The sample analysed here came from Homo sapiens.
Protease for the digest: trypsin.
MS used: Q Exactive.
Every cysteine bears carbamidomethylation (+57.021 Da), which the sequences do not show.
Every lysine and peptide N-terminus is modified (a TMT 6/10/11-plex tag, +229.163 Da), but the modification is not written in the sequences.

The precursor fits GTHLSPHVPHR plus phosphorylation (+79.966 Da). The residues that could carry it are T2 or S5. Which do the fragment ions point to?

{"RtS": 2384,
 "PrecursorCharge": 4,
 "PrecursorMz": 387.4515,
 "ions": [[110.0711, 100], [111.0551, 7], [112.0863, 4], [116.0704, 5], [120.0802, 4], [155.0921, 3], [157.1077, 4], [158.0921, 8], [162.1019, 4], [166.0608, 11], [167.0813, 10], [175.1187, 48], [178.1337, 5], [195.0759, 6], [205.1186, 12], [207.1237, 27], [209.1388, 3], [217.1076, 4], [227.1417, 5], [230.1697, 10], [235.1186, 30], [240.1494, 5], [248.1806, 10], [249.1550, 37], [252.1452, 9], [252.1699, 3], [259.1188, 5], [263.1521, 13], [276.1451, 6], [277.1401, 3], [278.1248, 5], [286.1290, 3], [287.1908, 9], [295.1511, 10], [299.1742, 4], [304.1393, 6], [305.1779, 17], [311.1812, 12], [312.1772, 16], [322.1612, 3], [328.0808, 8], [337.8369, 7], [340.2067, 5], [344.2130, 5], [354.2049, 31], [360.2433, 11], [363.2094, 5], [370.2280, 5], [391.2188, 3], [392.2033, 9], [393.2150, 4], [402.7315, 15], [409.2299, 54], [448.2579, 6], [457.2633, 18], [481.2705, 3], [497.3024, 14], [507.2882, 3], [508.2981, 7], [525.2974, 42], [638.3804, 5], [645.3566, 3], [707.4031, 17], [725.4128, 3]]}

Assigned site S5: GTHLS[Phospho]PHVPHR. Looking at b3^2 at 263.1521, b3 at 525.2974 and b4 at 638.3804, the match is with S5, not with T2.

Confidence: 99%
Peaks accounted for: 175.1187: y1 | 312.1772: y2 | 409.2299: y3 | 205.1186: y3^2 | 508.2981: y4 | 645.3566: y5 | 287.1908: b1 | 525.2974: b3 | 263.1521: b3^2 | 638.3804: b4 | 157.1077: y1-H2O | 158.0921: y1-NH3 | 295.1511: y2-NH3 | 391.2188: y3-H2O | 392.2033: y3-NH3 | 370.2280: b2-H2O | 507.2882: b3-H2O | 707.4031: b5-H3PO4 | 354.2049: b5-H3PO4^2 | 402.7315: b6-H3PO4^2 | 360.2433: a2 | 497.3024: a3 | 207.1237: int. PH-CO | 235.1186: int. PH | 110.0711: H immonium | 112.0863: R-NH3 immonium | 230.1697: tag ion